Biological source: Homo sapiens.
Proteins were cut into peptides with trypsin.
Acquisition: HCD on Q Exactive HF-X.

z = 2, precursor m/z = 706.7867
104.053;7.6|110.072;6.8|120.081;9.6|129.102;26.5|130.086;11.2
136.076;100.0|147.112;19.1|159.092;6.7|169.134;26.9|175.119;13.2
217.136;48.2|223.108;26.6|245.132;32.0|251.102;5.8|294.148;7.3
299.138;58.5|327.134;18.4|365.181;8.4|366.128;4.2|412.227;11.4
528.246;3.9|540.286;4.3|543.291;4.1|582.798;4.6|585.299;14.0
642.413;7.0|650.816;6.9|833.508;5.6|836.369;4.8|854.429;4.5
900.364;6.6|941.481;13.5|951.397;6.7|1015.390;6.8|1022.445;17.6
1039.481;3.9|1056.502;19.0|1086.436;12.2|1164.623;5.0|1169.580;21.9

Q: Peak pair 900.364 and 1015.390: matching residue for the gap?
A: The two peaks differ by 115.026; this matches aspartate (D), residue mass 115.027.

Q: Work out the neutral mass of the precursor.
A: In daltons, 1411.559, from (m/z − 1.00728) × 2.

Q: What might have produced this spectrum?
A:
  YYADGEDAYAM(ox)K (99%)

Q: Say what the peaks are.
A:
136.076,Imm-Y
299.138,a2
129.102,y1-18
147.112,y1
327.134,b2
1022.445,y10-64
1086.436,y10
130.086,y1-17
365.181,y3
104.053,Imm-M
294.148,y2
1015.390,y9
951.397,y9-64
900.364,y8
836.369,y8-64
528.246,y4

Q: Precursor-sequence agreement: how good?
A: The mass error is -1.0 ppm, as the calculated m/z is 706.7874.

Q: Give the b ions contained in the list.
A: b2.

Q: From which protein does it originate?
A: N-alpha-acetyltransferase 10 (NAA10, P41227), residues 137 to 148 (other genes whose proteins hold it: 1).

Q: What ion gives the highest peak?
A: The ion Imm-Y gives the peak at m/z 136.076; it corresponds to the immonium ion of tyrosine.